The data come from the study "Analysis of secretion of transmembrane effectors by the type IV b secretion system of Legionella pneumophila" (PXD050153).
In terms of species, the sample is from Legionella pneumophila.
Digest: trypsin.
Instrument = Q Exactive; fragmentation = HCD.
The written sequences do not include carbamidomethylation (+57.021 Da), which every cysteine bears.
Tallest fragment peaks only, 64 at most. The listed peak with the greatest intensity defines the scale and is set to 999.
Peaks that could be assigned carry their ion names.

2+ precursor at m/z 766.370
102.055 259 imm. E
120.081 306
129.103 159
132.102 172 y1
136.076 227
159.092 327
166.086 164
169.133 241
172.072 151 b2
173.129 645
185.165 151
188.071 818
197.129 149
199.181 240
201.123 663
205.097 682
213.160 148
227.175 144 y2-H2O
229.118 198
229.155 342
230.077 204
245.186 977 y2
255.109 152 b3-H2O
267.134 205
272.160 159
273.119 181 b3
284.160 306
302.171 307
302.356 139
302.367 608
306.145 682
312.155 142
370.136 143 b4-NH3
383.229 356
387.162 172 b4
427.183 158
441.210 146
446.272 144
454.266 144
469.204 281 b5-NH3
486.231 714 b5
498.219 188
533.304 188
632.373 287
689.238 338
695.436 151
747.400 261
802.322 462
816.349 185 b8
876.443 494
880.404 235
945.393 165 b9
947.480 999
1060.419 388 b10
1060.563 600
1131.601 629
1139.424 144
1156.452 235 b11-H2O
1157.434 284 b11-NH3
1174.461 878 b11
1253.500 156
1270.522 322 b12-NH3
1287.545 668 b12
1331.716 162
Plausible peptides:
1. NGTNVSNEEDNLIL (0.99)
PTMs: none
Elemental formula: C62H102N18O27
Matched intensity: 31%
Bond coverage: 10 of 13
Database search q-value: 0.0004
Cleavage: one end was not made by the enzyme